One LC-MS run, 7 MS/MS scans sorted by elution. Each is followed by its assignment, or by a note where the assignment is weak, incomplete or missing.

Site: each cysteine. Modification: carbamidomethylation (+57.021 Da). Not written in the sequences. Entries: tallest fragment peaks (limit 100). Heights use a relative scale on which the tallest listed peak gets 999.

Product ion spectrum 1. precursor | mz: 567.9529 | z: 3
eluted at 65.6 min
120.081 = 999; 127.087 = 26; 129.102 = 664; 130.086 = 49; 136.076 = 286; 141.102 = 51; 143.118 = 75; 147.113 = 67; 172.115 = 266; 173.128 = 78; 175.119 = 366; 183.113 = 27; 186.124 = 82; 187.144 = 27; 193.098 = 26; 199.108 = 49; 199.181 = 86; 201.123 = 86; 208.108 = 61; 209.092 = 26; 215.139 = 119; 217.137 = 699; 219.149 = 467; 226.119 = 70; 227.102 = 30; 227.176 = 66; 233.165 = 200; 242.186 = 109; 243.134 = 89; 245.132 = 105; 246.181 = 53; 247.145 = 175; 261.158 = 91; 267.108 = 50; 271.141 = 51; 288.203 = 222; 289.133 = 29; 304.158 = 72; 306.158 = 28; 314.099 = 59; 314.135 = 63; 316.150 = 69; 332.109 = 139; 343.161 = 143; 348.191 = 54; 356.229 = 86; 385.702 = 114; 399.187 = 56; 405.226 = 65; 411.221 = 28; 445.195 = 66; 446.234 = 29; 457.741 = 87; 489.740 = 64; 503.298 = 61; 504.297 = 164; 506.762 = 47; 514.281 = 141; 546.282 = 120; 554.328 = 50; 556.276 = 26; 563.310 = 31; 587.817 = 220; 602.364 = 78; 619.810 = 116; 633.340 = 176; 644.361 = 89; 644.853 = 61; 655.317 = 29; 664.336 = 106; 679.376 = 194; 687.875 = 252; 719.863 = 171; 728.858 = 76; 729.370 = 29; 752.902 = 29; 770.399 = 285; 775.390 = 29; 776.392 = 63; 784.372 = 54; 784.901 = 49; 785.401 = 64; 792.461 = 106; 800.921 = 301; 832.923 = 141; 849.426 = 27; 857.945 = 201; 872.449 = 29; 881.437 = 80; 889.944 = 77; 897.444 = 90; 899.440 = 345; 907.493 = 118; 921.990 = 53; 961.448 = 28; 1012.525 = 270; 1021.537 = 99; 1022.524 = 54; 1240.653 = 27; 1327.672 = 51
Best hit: MLESDILEHEVVMR with an M+1 precursor
How sure: 0.99
Lower-ranked matches: none in contention
Modifications: none; Matched intensity: 29%; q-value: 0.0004; Organism: Dreissena polymorpha
Assignments: 175.119 is y1; 217.137 is a2; 245.132 is b2; 289.133 is y2-NH3; 306.158 is y2; 314.099 is int(ESD-H2O); 316.150 is int(SDI); 332.109 is int(ESD); 385.702 is y6^2; 405.226 is y3; 445.195 is int(LESD); 504.297 is y4; 506.762 is y8^2; 563.310 is y9^2; 633.340 is y5; 664.336 is y11^2; 728.858 is y12^2; 770.399 is y6; 776.392 is y13-H2O^2; 785.401 is y13^2; 881.437 is y7-H2O; 899.440 is y7; 1012.525 is y8; 1327.672 is y11

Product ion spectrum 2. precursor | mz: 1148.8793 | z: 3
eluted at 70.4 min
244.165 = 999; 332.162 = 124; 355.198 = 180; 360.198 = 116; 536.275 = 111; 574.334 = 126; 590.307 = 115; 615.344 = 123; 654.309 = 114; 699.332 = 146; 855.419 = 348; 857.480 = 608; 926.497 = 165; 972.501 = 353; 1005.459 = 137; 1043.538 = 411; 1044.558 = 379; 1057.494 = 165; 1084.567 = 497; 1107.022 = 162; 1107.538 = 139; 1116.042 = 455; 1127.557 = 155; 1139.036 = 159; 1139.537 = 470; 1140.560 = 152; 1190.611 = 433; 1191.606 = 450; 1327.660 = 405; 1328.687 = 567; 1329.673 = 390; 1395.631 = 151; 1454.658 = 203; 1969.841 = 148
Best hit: M[Oxidation]AIANHGPISVGIDASHTSLSFYSDGVYYEPK with an M+2 precursor
How sure: 0.80
Lower-ranked matches: M[Oxidation]AIAN[Deamidated]HGPISVGIDASHTSLSFYSDGVYYEPK with an M+1 precursor - 0.10
The extra dalton could be deamidation or an isotope peak.
Organism: Dreissena polymorpha
Assignments for the first candidate: 244.165 is y2; 332.162 is b3; 355.198 is y3-H2O; 536.275 is y4; 590.307 is b6-CH4SO; 654.309 is b6; 699.332 is y5; 855.419 is y7; 1057.494 is y9; 1454.658 is y12

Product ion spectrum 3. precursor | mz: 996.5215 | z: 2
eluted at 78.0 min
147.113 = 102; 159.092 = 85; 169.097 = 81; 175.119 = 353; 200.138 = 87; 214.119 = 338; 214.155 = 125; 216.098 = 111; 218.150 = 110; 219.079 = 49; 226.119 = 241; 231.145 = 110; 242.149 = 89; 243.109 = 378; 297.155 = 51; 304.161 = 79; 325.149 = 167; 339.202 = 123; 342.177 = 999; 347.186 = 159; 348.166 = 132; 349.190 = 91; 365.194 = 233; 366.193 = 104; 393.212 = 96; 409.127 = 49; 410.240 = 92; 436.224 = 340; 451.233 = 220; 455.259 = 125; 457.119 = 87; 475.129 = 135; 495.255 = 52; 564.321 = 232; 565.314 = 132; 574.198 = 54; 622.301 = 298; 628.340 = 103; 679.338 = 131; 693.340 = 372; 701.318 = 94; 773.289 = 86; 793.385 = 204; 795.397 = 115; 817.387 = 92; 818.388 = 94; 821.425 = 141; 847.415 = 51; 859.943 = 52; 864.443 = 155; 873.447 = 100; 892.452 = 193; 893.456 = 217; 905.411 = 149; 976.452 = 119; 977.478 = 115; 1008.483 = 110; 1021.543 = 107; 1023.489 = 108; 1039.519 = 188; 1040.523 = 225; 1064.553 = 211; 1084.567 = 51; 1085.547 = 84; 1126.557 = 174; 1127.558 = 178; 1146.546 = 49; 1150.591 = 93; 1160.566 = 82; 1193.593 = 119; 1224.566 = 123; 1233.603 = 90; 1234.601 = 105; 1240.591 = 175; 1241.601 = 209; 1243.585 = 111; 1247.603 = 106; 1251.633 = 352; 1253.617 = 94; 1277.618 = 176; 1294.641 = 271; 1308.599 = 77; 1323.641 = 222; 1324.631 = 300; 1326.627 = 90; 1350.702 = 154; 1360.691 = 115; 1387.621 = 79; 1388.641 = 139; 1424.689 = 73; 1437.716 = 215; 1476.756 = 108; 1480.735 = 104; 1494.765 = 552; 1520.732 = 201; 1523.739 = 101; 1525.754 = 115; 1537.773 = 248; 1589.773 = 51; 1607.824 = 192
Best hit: VNQIGSVTESIK[Carbamyl]AWSMAK
How sure: 0.90
Lower-ranked matches: none in contention
Modifications: carbamylation on K12; Precursor error: +6.9 ppm; Matched intensity: 30%; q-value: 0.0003; Organism: Dreissena polymorpha
Assignments: 147.113 is y1; 159.092 is W immonium; 200.138 is y2-H2O; 214.119 is b2; 218.150 is y2; 325.149 is b3-NH3; 342.177 is b3; 349.190 is y3; 436.224 is y4; 455.259 is b4; 495.255 is b5-NH3; 622.301 is y5; 693.340 is y6; 847.415 is y7-NH3; 864.443 is y7; 1064.553 is y9; 1193.593 is y10; 1277.618 is y11-NH3; 1294.641 is y11; 1480.735 is y13; 1520.732 is y14-NH3; 1537.773 is y14

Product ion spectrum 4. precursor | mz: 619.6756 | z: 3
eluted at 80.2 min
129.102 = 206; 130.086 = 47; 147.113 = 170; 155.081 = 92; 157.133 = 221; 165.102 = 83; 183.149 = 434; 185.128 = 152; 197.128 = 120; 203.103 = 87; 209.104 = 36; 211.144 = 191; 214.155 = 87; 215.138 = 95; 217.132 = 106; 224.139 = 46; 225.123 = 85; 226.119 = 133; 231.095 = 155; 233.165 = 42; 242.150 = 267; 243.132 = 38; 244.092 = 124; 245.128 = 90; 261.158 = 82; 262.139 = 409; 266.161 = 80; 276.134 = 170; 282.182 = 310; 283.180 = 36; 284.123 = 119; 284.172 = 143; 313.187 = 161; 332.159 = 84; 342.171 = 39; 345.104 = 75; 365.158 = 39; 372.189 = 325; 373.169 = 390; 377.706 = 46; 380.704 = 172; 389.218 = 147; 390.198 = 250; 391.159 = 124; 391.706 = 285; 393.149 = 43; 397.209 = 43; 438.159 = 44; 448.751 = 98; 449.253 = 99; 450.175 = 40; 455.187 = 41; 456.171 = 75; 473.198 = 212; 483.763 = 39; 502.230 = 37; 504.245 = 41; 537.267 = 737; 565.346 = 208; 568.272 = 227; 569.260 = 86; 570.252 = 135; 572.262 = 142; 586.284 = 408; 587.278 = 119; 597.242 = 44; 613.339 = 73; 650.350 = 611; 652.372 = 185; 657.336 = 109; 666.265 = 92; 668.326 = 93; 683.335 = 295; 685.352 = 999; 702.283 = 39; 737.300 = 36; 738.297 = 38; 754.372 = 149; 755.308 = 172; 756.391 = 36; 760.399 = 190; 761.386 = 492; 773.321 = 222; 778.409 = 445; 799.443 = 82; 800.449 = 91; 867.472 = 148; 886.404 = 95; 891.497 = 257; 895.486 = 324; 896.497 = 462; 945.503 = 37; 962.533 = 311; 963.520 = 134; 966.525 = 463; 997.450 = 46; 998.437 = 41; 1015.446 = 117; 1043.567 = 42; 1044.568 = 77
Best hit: N[Deamidated]DNKIVPIAIQLFQDK
How sure: 0.70
Lower-ranked matches: NDN[Deamidated]KIVPIAIQLFQDK - 0.25
The fragments leave the site open.
Assignments for the first candidate: 129.102 is y1-H2O; 130.086 is y1-NH3; 147.113 is y1; 157.133 is int(IA-CO); 183.149 is int(PI-CO); 185.128 is int(IA); 197.128 is int(VP); 211.144 is int(PI); 214.155 is int(IQ-CO); 233.165 is int(LF-CO); 242.150 is int(IQ); 244.092 is int(QD); 261.158 is int(LF); 262.139 is y2; 276.134 is int(FQ); 282.182 is int(PIA); 313.187 is int(AIQ); 345.104 is b3; 372.189 is y3-H2O; 373.169 is y3-NH3; 380.704 is y6-H2O^2; 389.218 is int(QLF); 390.198 is y3; 391.159 is int(FQD); 391.706 is b7^2; 455.187 is b4-H2O; 456.171 is b4-NH3; 473.198 is b4; 483.763 is b9^2; 504.245 is int(LFQD); 537.267 is y4; 568.272 is b5-H2O; 569.260 is b5-NH3; 586.284 is b5; 650.350 is y5; 652.372 is b12-NH3^2; 668.326 is b6-NH3; 685.352 is b6; 760.399 is y6-H2O; 761.386 is y6-NH3; 778.409 is y6; 891.497 is y7; 895.486 is b8; 945.503 is y8-NH3; 962.533 is y8; 966.525 is b9

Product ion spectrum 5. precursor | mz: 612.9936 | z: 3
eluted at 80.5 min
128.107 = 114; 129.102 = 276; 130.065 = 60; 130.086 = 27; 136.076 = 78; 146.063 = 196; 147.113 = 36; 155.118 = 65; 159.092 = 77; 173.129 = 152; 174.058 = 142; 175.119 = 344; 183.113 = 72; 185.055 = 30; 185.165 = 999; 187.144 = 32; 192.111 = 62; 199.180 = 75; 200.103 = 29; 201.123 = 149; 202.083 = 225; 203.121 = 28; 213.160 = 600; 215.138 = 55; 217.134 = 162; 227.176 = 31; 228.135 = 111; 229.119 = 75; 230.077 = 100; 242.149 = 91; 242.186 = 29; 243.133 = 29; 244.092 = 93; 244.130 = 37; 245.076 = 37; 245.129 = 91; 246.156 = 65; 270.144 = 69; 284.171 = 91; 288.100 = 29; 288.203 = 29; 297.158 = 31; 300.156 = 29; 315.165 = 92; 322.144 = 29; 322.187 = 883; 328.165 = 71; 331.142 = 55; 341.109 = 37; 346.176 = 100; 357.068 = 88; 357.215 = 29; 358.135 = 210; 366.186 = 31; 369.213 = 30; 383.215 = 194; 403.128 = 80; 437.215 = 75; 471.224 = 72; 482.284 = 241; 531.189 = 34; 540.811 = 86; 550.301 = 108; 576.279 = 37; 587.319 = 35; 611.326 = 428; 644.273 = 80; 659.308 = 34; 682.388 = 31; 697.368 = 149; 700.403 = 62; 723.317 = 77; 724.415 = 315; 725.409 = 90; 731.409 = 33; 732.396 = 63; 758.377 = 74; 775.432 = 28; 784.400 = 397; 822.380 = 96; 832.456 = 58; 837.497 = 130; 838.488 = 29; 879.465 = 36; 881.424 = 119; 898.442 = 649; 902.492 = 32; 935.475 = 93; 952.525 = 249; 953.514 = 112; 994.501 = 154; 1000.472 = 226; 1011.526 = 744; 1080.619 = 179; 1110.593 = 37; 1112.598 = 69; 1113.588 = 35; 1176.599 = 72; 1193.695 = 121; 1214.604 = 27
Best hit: VTPFTLGALIVM[Oxidation]YEHK with an M+2 precursor
How sure: 0.70
Lower-ranked matches: none in contention
Assignments: 129.102 is y1-H2O; 130.086 is y1-NH3; 136.076 is Y immonium; 147.113 is y1; 173.129 is a2; 183.113 is b2-H2O; 201.123 is b2; 284.171 is y2; 576.279 is y4; 723.317 is y5; 822.380 is y6; 935.475 is y7; 1176.599 is y10

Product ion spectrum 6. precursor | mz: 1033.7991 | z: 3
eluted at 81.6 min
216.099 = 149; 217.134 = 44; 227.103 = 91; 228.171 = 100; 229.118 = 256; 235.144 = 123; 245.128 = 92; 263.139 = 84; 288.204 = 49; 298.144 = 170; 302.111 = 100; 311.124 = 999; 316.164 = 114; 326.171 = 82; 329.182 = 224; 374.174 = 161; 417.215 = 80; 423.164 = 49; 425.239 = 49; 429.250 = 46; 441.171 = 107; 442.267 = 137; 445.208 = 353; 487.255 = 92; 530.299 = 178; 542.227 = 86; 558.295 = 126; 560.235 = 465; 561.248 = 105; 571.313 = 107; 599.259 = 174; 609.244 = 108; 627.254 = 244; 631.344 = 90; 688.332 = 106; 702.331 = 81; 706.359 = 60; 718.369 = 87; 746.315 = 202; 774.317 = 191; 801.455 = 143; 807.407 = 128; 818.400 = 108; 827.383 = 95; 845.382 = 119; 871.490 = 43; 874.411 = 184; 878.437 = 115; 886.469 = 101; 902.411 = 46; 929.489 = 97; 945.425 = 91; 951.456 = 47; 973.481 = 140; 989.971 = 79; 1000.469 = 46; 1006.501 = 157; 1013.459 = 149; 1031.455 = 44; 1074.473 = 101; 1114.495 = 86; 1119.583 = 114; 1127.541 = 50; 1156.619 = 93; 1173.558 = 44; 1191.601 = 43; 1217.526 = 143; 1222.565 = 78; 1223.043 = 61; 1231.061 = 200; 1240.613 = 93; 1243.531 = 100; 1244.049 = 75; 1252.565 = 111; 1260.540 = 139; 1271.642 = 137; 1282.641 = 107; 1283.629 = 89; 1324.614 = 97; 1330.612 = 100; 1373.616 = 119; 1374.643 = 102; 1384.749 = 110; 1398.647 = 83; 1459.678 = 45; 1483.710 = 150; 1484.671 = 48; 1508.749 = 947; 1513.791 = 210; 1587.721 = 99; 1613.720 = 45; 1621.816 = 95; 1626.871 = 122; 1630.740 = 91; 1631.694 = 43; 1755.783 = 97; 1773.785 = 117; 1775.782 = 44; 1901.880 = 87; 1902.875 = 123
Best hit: no reliable match

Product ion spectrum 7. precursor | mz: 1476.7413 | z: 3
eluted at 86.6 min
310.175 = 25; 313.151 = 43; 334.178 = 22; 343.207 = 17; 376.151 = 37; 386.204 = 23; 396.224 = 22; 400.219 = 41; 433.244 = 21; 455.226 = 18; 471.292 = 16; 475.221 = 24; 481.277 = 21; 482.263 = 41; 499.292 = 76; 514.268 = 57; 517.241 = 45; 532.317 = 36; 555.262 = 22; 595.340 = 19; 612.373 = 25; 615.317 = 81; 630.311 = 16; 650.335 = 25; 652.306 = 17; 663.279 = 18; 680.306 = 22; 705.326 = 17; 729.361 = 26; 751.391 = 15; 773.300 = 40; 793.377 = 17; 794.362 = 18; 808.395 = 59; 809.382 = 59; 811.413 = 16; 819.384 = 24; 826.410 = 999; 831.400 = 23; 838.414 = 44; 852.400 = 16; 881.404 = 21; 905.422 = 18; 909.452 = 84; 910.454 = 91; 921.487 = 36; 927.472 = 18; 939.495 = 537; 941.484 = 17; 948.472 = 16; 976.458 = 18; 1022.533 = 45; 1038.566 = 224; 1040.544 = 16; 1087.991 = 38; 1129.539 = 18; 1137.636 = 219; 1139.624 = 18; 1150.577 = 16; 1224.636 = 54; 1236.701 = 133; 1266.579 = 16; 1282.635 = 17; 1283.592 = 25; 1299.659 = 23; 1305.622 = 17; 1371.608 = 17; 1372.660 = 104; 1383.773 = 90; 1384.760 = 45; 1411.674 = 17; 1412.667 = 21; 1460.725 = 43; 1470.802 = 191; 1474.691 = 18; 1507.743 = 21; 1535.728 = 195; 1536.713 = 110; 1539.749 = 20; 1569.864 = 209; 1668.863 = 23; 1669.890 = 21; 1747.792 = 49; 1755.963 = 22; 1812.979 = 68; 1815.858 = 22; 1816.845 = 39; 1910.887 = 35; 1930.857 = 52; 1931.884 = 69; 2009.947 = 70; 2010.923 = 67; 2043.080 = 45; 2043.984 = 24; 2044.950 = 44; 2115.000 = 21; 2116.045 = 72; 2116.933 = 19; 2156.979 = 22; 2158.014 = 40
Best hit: VTANLIDAESDKDYPDYVFTQTQGSVVSFVVVLPNTGFYK with an M+1 precursor
How sure: 0.85
Lower-ranked matches: VTANLIDAESDKDYPDYVFTQTQ[Deamidated]GSVVSFVVVLPNTGFYK - 0.10
The extra dalton could be deamidation or an isotope peak.
Modifications: none; Matched intensity: 72%; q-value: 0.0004; Organism: Dreissena polymorpha
Assignments for the first candidate: 310.175 is y2; 313.151 is int(PNT); 334.178 is int(VSF); 376.151 is int(DYP); 386.204 is b4; 400.219 is int(TANL); 433.244 is int(VVSF); 471.292 is a5; 475.221 is int(PDYV); 481.277 is b5-H2O; 482.263 is b5-NH3; 499.292 is b5; 514.268 is y4; 517.241 is int(PNTGF); 595.340 is b6-NH3; 612.373 is b6; 615.317 is y5; 680.306 is int(PNTGFY); 729.361 is y6; 808.395 is y7-H2O; 809.382 is y7-NH3; 826.410 is y7; 909.452 is b9-H2O; 910.454 is b9-NH3; 921.487 is y8-H2O; 927.472 is b9; 939.495 is y8; 1038.566 is y9; 1129.539 is b11; 1137.636 is y10; 1236.701 is y11; 1371.608 is b25-NH3^2; 1372.660 is b13; 1383.773 is y12; 1470.802 is y13; 1535.728 is b14; 1569.864 is y14; 1747.792 is b16; 1755.963 is y16; 1812.979 is y17; 1910.887 is b17; 2009.947 is b18; 2156.979 is b19

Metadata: Sampled organism(s): Dreissena polymorpha. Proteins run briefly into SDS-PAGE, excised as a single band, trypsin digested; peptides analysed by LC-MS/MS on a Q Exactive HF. The protein sample was treated with trypsin for digestion.